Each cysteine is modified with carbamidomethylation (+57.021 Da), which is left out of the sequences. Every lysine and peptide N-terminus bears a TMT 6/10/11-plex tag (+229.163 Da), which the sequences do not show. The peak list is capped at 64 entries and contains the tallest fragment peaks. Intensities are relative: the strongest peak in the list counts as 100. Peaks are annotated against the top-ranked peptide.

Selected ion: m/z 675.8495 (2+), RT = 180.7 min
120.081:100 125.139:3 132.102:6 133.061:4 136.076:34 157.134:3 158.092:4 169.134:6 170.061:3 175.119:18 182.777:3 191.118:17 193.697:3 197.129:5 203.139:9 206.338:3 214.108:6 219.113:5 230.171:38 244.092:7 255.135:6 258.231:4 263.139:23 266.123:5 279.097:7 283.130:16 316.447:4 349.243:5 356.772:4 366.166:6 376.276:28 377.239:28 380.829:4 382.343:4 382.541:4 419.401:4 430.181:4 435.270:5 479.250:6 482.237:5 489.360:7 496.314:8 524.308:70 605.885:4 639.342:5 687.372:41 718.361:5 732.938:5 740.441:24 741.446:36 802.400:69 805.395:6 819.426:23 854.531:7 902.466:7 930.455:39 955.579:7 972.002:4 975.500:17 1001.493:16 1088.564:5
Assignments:
132.10: y1 +I
203.14: y2 +A
377.24: b1 +F
524.31: b2 +F
687.37: b3 +Y
802.40: b4 +D
930.46: b5 +Q
1001.49: b6 +A
349.24: a1
496.31: a2
902.47: a5
191.12: internal AF-28
219.11: internal AF
244.09: internal DQ
279.10: internal YD
120.08: immonium F
136.08: immonium Y
230.17: whole tag
Interpretation: FFYDQAFAI
Assignment confidence: 99%
Chemical formula: C65[13C]4H92N11[15N]O16
Calculated mass: 1349.6859 Da
Error: -1.1 ppm
Share of listed intensity explained: 59%
Bonds covered: 8 of 8
Protein's organism: Homo sapiens
Observed mass: 1349.684 Da
Order not shown by the fragments: none

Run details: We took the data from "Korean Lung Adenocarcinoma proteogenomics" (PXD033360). Sample source (organism): Homo sapiens. Experimental condition: material: lung tissue; clinical group: never-smoker lung adenocarcinoma without EGFR or ALK alteration; extract: tryptic peptides, high-pH reversed-phase fraction, global proteome; fraction: 16. Proteolytic enzyme: trypsin. Acquisition: HCD on Q Exactive.